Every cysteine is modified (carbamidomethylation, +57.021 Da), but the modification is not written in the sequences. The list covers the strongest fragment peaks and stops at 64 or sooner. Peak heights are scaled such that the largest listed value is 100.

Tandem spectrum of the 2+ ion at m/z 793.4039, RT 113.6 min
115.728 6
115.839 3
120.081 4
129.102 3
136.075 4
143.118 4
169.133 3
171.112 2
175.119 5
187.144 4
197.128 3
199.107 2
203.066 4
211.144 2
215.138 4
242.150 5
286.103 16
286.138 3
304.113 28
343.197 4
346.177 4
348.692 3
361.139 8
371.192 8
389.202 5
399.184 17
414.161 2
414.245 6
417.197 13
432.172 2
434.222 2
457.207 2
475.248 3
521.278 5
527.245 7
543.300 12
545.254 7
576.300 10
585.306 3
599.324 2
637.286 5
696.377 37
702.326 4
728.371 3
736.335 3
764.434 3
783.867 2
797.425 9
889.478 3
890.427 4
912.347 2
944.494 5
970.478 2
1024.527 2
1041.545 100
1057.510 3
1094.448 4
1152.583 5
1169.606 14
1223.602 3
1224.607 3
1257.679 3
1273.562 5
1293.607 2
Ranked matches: {"SDTIQPFTPGGAPAAR": 0.99}
Formula: C69H108N20O23
Residues the ladder does not order: S1-D2, G10-A12, P13-A15
Fragment annotation: immonium F (120.081), TP-CO internal (171.112), y1 (175.119), TI-CO internal (187.144), TI-H2O internal (197.128), TP internal (199.107), b2 (203.066), TI internal (215.138), IQ internal (242.150), b3-H2O (286.103), b3 (304.113), TIQ internal (343.197), PFT internal (346.177), y8++ (348.692), a4 (389.202), b4-H2O (399.184), y4 (414.245), b4 (417.197), y11++ (521.278), b5-H2O (527.245), b5 (545.254), y12-H2O++ (576.300), y12++ (585.306), y7 (599.324), y8 (696.377), y9 (797.425), b8 (890.427), y10 (944.494), y11-NH3 (1024.527), y11 (1041.545), y12-NH3 (1152.583), y12 (1169.606)

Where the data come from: The digesting enzyme was trypsin. Setup: Q Exactive, HCD.